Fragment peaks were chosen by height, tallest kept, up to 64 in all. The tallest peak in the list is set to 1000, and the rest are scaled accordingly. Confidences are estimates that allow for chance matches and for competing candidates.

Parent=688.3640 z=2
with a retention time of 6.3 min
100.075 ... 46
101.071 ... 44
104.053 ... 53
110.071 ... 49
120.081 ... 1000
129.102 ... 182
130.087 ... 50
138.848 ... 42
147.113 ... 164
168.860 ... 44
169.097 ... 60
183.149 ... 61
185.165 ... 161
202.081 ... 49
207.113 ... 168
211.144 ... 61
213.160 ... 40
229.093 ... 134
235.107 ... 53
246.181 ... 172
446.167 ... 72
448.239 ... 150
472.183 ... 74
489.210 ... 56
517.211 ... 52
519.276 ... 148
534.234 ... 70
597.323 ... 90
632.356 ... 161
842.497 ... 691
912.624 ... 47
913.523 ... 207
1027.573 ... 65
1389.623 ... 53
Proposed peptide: FSNNAPILASDVK
Match probability: 0.99
Modified residues: none; Molecular formula: C61H98N16O20; Intensity explained: 79%; Backbone bonds with an ion: 8 of 12; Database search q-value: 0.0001; Observed mass: 1374.713 Da
Ions assigned:
imm(F): 120.081
y1-18: 129.102
y1-17: 130.087
y1: 147.113
int(AP): 169.097
int(PI-28): 183.149
int(SN): 202.081
a2: 207.113
int(PI): 211.144
int(NN): 229.093
b2: 235.107
y2: 246.181
b4-17: 446.167
y4: 448.239
y5: 519.276
b5: 534.234
int(PILASD): 597.323
y6: 632.356
y8: 842.497
y10: 1027.573

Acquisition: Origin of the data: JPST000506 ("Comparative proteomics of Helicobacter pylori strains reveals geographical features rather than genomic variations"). Recorded for this sample: organism: Helicobacter pylori. Proteins were subjected to digestion with trypsin.